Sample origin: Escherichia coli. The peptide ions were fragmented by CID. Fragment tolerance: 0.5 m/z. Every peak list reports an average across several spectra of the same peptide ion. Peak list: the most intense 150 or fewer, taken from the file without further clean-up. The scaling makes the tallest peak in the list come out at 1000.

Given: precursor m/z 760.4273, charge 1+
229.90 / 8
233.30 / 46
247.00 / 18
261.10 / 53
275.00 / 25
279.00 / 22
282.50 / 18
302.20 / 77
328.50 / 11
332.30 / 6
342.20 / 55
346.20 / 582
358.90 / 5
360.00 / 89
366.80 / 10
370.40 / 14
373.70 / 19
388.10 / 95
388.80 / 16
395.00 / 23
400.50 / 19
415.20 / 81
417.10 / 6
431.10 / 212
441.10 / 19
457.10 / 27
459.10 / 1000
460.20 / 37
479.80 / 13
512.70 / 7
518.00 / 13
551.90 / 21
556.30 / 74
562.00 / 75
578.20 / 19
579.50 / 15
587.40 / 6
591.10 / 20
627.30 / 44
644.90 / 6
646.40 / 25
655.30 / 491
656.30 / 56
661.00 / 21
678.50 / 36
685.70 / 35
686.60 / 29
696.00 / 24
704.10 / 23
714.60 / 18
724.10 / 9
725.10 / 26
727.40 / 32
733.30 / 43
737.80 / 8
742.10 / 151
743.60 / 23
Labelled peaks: b4 459.10 | b3 346.20 | b6 655.30 | a4 431.10 | y4 415.20 | b6 13C 656.30 | b4 13C 460.20
Top candidate: VVM[Oxidation]IPVS, probability 0.99
Modifications: oxidation on M3
Theoretical neutral mass: 759.4201 Da
Cleavages seen: 3 of 6
Protein's organism: Escherichia coli
Order taken from the database: V1-M3, P5-V6